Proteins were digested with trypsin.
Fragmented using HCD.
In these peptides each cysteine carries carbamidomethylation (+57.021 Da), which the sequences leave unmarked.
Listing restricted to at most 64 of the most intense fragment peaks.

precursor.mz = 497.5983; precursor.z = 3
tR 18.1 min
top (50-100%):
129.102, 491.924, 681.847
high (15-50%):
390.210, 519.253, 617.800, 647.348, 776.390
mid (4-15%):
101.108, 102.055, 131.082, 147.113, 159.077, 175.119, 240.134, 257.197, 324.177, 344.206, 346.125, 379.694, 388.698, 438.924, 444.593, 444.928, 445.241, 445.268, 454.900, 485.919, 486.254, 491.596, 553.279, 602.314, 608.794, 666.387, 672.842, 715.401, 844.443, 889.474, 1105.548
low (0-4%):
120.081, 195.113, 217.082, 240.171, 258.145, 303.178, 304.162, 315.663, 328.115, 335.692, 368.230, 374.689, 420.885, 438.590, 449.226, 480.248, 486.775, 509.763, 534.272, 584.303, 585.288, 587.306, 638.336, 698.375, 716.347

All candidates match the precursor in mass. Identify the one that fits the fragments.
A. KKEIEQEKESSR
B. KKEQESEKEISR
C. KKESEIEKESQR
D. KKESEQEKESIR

Answer: C

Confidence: near certain, 99%
Explained peaks: a1 = 101.108, imm(E) = 102.055, b2(2+) = 129.102, y1 = 175.119, ES internal = 217.082, KE-H2O internal = 240.134, b2-NH3 = 240.171, b2 = 257.197, KE internal = 258.145, y2 = 303.178, y5-NH3(2+) = 315.663, y5(2+) = 324.177, ESE-H2O internal = 328.115, ESE internal = 346.125, b3-H2O = 368.230, y6-H2O(2+) = 379.694, y6(2+) = 388.698, y3 = 390.210, y7(2+) = 445.241, y11(3+) = 454.900, b8(2+) = 486.775, prec-H2O(3+) = 491.596, prec-NH3(3+) = 491.924, y8(2+) = 509.763, y4 = 519.253, y9(2+) = 553.279, b5-H2O = 584.303, b5-NH3 = 585.288, b5 = 602.314, y10-H2O(2+) = 608.794, y10(2+) = 617.800, y5 = 647.348, y11-H2O(2+) = 672.842, y11(2+) = 681.847, b6-NH3 = 698.375, b6 = 715.401, y6 = 776.390, b7 = 844.443, y7 = 889.474, y9 = 1105.548